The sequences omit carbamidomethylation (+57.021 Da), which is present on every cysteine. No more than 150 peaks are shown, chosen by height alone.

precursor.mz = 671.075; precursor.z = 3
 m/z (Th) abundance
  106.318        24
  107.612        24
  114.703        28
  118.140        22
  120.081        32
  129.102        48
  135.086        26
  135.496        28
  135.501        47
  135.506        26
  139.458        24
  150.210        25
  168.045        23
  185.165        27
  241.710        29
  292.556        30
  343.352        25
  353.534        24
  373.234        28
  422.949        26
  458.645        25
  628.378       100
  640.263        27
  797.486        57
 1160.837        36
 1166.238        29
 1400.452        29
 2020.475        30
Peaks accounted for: 628.378 y5 | 797.486 b7 | 129.102 y1-18 | 120.081 Imm-F
Interpretation: ISIRVLDPFTIKPLDRK (0.60); else another sequence or form (0.40)
Measured neutral mass: 2010.203 Da

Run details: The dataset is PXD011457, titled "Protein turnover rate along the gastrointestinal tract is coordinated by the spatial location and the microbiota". The sample is from Mus musculus. Sample details: fraction: SAX fraction pH 3. Digestion: trypsin. Fragmented using HCD.